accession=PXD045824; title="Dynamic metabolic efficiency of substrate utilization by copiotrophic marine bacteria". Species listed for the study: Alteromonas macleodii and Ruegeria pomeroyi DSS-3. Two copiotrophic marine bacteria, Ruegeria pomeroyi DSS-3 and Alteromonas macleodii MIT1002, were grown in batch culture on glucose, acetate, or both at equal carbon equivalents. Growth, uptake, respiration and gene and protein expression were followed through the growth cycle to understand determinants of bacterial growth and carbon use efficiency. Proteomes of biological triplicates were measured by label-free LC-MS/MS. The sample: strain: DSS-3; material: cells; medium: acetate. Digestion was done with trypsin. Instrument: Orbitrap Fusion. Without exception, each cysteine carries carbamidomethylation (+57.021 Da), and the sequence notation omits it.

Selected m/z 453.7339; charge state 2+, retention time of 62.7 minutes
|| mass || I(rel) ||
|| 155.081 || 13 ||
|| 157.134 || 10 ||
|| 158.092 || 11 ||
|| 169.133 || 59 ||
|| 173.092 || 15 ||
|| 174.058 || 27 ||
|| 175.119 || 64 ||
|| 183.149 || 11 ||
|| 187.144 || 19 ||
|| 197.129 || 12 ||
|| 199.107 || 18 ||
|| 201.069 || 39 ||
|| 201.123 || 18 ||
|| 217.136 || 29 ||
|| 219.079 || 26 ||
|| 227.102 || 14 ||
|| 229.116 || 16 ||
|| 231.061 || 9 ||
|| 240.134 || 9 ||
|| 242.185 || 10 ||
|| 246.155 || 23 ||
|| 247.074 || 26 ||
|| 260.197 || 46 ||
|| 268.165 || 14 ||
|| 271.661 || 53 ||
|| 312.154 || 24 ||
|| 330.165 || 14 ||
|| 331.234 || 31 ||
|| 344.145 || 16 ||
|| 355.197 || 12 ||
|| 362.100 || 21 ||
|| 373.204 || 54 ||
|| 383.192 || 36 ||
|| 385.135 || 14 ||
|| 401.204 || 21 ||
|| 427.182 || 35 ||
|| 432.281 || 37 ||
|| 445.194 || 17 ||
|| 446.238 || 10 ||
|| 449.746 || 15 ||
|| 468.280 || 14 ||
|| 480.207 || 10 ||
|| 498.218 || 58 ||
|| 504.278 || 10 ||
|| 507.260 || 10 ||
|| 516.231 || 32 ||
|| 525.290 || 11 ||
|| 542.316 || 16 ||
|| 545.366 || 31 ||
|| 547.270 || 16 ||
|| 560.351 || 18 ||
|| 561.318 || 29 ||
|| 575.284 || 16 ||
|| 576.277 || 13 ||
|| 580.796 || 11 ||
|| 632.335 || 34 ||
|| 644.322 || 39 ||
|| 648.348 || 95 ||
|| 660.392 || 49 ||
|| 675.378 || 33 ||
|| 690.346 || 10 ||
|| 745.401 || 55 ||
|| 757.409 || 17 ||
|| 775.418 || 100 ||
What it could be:
* MDDLTAIK, probability 0.99
PTMs: none
Elemental formula: C38H67N9O14S
Calculated monoisotopic mass: 905.4528 Da
Share of listed intensity explained: 29%
Cleavages seen: 6 of 7
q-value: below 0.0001
Taxon: Ruegeria pomeroyi
Measured neutral mass: 905.453 Da
Order not fixed by the main ion series: I7-K8
Ions assigned: a2 at 219.079, y2-H2O at 242.185, b2 at 247.074, y2 at 260.197, int DLT-H2O at 312.154, int DLT at 330.165, y3 at 331.234, int DDL at 344.145, b3 at 362.100, int DLTA at 401.204, y4 at 432.281, int DDLT at 445.194, y5 at 545.366, y6 at 660.392, y7-H2O at 757.409, y7 at 775.418